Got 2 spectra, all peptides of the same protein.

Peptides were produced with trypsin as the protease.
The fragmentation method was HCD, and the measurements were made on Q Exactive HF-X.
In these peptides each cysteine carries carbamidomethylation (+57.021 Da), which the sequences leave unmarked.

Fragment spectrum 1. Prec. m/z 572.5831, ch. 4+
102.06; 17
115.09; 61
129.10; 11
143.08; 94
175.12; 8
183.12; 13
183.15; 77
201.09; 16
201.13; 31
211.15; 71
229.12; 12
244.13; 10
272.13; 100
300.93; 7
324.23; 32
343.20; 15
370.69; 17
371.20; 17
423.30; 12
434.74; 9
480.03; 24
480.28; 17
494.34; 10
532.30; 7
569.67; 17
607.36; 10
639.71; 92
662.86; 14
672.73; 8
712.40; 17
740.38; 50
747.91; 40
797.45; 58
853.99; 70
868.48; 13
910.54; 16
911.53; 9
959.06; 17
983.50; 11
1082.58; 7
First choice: AAEVPIIVAVNKVDKPGANPER
Confidence in the match: confident
Competing matches: none in contention
Labelled peaks: y1 at 175.12; y7 at 740.38; y7 2+ at 370.69; y8 at 868.48; y8 2+ at 434.74; y9 at 983.50; y10 at 1082.58; y12 2+ at 662.86; y13 2+ at 712.40; y14 2+ at 747.91; y15 2+ at 797.45; y16 2+ at 853.99; y16 3+ at 569.67; y17 2+ at 910.54; y17 3+ at 607.36; y18 2+ at 959.06; y18 3+ at 639.71; y19 3+ at 672.73; b2 at 143.08; b3 at 272.13; b4 at 371.20; a2 at 115.09; a3 at 244.13; a4 at 343.20; int. PI-CO at 183.15; int. AE at 201.09; int. EV-CO at 201.13; int. PI at 211.15; int. EV at 229.12; int. PII at 324.23; int. VPII at 423.30; int. PIIVA at 494.34; immonium E at 102.06

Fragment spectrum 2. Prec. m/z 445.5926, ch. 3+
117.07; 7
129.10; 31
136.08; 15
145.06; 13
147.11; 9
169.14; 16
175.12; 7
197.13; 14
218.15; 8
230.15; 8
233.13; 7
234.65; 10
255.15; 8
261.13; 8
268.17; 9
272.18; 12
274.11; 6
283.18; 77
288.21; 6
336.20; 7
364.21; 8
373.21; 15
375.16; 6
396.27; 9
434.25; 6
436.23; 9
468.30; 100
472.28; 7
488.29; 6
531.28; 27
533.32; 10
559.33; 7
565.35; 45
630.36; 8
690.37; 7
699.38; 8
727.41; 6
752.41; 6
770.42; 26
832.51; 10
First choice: SGETKPVAPPVPR
Confidence in the match: confident
Competing matches: none in contention
Labelled peaks: y1 at 175.12; y2 at 272.18; y4 at 468.30; y4 2+ at 234.65; y5 at 565.35; y5 2+ at 283.18; y8 at 832.51; b2 at 145.06; b3 at 274.11; b4 at 375.16; b7 at 699.38; b8 at 770.42; y2-NH3 at 255.15; b8-H2O at 752.41; a2 at 117.07; int. PV-CO at 169.14; int. PV at 197.13; int. TK at 230.15; int. PVA at 268.17; int. KPVA at 396.27

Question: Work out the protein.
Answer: Translation initiation factor IF-2 (infB, A0AAW9JZQ6, Carnobacterium maltaromaticum).

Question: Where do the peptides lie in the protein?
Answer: SGETKPVAPPVPR (224-236), AAEVPIIVAVNKVDKPGANPER (425-446).

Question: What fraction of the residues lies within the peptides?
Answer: 35 of 825 residues, which is 4%.